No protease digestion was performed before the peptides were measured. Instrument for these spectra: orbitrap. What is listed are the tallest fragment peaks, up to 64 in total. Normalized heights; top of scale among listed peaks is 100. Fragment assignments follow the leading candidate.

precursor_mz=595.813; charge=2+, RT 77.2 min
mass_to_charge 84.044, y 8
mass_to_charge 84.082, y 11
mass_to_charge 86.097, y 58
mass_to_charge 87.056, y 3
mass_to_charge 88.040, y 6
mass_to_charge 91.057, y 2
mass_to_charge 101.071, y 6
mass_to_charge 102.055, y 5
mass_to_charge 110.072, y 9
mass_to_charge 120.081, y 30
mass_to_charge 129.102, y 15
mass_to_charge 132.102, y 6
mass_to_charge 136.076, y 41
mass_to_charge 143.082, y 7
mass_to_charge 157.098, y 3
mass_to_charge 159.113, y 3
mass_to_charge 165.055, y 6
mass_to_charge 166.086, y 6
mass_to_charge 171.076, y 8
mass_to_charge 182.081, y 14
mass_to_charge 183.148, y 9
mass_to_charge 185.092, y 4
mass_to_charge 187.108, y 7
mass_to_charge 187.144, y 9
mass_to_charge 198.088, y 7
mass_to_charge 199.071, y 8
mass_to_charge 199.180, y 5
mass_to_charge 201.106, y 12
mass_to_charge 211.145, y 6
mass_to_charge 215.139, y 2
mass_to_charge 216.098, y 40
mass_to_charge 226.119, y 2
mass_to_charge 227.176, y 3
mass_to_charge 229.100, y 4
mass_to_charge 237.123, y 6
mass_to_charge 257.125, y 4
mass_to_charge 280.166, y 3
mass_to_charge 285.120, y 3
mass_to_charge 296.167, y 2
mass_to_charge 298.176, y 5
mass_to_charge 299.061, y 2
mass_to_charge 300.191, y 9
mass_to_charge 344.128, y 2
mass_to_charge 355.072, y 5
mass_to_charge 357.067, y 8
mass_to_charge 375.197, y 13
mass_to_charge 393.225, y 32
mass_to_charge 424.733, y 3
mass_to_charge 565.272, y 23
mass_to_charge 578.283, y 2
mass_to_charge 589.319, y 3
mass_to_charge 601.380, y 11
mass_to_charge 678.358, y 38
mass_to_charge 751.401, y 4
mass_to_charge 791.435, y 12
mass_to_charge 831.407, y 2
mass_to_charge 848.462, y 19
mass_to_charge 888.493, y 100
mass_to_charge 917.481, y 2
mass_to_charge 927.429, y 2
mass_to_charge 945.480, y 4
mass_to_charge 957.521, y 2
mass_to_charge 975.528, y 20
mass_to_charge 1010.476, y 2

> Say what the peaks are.
166.086 y(1) | 393.225 y(3) | 565.272 y(5) | 678.358 y(6) | 791.435 y(7) | 888.493 y(8) | 975.528 y(9) | 216.098 b(2) | 957.521 y(9)-H2O | 198.088 b(2)-H2O | 199.071 b(2)-NH3 | 285.120 b(3)-H2O | 87.056 a(1) | 157.098 SP-CO internal | 183.148 PL-CO internal | 185.092 SP internal | 199.180 LL-CO internal | 211.145 PL internal | 227.176 LL internal | 280.166 SPL-H2O internal | 298.176 SPL internal | 86.097 L/I immonium | 88.040 D immonium | 120.081 F immonium

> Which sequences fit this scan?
{"NTSPLLGDARF": 0.99}

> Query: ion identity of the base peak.
m/z 888.493: y(8), the last 8 residues (PLLGDARF), charge 1+.

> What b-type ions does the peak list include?
b2.

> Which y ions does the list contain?
y1, y3, y5, y6, y7, y8 and y9.